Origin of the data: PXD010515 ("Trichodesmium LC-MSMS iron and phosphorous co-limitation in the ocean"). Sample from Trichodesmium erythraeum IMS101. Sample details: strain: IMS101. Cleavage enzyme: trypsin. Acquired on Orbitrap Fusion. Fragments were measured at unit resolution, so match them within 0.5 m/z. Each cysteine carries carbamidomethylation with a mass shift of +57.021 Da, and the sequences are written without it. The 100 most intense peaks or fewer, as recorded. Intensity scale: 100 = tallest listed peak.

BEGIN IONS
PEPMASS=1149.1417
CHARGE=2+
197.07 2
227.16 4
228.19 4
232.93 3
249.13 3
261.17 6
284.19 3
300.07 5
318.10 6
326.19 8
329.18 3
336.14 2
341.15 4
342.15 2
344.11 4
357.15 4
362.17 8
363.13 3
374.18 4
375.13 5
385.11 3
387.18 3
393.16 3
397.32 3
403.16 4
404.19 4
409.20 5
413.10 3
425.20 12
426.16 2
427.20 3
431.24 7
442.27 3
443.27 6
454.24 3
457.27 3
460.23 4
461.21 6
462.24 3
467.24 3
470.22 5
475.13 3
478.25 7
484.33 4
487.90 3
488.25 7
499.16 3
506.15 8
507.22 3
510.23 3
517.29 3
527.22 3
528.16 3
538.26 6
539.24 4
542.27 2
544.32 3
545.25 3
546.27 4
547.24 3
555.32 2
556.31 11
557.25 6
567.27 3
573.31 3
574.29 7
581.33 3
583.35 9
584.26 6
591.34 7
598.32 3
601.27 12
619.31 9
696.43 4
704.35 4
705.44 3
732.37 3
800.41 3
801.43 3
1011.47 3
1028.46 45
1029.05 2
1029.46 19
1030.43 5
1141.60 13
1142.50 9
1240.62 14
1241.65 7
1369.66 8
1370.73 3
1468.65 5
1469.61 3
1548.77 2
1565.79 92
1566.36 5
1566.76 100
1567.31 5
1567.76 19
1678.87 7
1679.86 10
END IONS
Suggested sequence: LGSTFLLPVEVIPMAMNPVIR - high
Modifications: none
Monoisotopic mass: 2296.2687 Da
Error: +0.1 ppm
Matched intensity: 39%
Bonds covered: 12 of 20
Organism: Trichodesmium erythraeum
Order not shown by the fragments: L1-F5, P13-M14, A15-M16, V19-R21
Fragment assignments:
m/z 341.15: b_4-18
m/z 387.18: y_3
m/z 467.24: y_4-17
m/z 478.25: a_5
m/z 484.33: y_4
m/z 488.25: b_5-18
m/z 506.15: b_5
m/z 507.22: b_5 13C
m/z 581.33: y_5-17
m/z 591.34: a_6
m/z 598.32: y_5
m/z 601.27: b_6-18
m/z 619.31: b_6
m/z 704.35: a_7
m/z 732.37: b_7
m/z 800.41: y_7
m/z 1028.46: y_9
m/z 1141.60: y_10
m/z 1142.50: y_10 13C
m/z 1240.62: y_11
m/z 1369.66: y_12
m/z 1370.73: y_12 13C
m/z 1468.65: y_13
m/z 1469.61: y_13 13C
m/z 1548.77: y_14-17
m/z 1565.79: y_14
m/z 1678.87: y_15